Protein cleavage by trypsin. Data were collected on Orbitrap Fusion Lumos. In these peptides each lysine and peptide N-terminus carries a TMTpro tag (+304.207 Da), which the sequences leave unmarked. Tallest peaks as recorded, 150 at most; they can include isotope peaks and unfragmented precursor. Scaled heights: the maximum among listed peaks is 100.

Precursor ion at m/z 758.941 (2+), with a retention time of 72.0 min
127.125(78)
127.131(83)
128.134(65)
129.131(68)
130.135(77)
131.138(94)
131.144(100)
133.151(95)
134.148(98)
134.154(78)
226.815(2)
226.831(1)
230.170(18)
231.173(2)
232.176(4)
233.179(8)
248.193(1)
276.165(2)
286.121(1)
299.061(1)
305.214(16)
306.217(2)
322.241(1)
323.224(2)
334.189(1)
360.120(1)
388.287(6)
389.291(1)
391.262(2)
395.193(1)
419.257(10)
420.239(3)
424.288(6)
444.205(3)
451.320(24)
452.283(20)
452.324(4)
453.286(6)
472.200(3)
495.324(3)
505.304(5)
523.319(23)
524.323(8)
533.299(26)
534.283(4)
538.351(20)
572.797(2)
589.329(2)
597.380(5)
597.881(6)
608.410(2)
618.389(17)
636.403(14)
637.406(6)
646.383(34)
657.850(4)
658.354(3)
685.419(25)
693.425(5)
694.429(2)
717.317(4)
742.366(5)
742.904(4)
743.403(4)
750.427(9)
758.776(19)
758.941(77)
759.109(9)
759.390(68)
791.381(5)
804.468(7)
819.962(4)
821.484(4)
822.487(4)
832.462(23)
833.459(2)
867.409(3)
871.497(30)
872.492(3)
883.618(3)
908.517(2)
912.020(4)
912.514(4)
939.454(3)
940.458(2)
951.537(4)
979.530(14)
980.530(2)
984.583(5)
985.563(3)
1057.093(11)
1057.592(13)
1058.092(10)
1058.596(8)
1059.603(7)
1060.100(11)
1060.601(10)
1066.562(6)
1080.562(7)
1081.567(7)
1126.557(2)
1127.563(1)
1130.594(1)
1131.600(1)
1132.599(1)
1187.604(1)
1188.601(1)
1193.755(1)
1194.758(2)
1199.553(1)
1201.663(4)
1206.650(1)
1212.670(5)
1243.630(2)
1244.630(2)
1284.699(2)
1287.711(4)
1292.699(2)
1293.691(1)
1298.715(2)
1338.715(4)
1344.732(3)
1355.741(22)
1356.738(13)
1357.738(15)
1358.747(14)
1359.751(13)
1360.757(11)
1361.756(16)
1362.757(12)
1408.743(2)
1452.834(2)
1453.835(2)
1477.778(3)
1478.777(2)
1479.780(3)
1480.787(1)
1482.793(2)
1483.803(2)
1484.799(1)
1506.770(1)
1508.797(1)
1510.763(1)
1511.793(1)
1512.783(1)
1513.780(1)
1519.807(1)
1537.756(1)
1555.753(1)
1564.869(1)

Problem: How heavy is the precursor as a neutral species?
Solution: 1515.867 Da = 2 × (m/z − 1.00728).

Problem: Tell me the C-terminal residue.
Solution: Lysine (K)

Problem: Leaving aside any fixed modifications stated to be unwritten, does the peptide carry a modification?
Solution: Nope.

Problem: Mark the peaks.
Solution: 451.320 -> y1, 538.351 -> y2, 685.419 -> y3, 871.497 -> y4, 984.583 -> y5, 419.257 -> b1, 533.299 -> b2, 646.383 -> b3, 832.462 -> b4, 979.530 -> b5, 1066.562 -> b6, 391.262 -> a1, 505.304 -> a2, 618.389 -> a3, 804.468 -> a4, 951.537 -> a5, 750.427 -> p-17^2+, 758.941 -> p^2+, 305.214 -> intact tag, 127.125 -> reporter ion, 127.131 -> reporter ion, 128.134 -> reporter ion, 129.131 -> reporter ion, 130.135 -> reporter ion, 131.138 -> reporter ion, 131.144 -> reporter ion, 133.151 -> reporter ion, 134.148 -> reporter ion, 134.154 -> reporter ion, 306.217 -> intact tag M+1, 452.324 -> y1 M+1, 833.459 -> b4 M+1, 980.530 -> b5 M+1

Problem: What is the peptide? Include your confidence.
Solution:
1) NNIWFSK | 0.99